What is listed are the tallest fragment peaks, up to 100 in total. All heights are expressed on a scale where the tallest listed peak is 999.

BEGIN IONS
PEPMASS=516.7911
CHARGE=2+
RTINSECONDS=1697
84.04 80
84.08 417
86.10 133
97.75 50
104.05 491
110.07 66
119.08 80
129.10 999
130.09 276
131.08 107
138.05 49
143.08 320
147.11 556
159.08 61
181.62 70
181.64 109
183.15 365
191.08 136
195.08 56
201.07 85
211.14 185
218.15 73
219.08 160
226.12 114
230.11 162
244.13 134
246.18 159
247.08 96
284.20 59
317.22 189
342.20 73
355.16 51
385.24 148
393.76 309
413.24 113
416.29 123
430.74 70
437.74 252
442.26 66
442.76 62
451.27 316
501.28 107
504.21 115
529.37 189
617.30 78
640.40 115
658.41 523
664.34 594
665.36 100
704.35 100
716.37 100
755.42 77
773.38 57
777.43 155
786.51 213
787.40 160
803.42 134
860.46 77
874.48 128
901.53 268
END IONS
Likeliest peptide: MDKEIVAVK
Confidence in the match: 99%
Mods: none
Calculated mass: 1031.5685 Da
Error: -0.8 ppm
Matched intensity: 63%
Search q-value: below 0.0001
Observed mass: 1031.568 Da
Labelled peaks: [(147.11, "y1"), (246.18, "y2"), (317.22, "y3"), (416.29, "y4"), (529.37, "y5"), (658.41, "y6"), (786.51, "y7"), (393.76, "y7^2+"), (901.53, "y8"), (451.27, "y8^2+"), (247.08, "b2"), (504.21, "b4"), (617.30, "b5"), (716.37, "b6"), (787.40, "b7"), (129.10, "y1-H2O"), (130.09, "y1-NH3"), (640.40, "y6-H2O"), (385.24, "y7-NH3^2+"), (442.26, "y8-H2O^2+"), (442.76, "y8-NH3^2+"), (219.08, "a2"), (244.13, "internal DK"), (284.20, "internal IVA"), (342.20, "internal EIV"), (413.24, "internal EIVA"), (84.04, "immonium E-H2O"), (84.08, "immonium K-NH3"), (86.10, "immonium L/I"), (104.05, "immonium M")]
Looks chimeric with: SAPIYTQPR, 2+, precursor 516.78. Ions: b2 159.08, y4 501.28, y5 664.34, y6 777.43, y7 874.48

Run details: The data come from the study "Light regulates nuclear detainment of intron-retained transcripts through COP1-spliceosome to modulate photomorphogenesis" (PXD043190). The sample derives from Arabidopsis thaliana. Experimental condition: genotype: DCS1 overexpression (YFP tag); treatment: immunoprecipitation bait DCS1 (YFP tag). Digestion: trypsin. For these measurements the instrument was Orbitrap Fusion and fragmentation was done by HCD.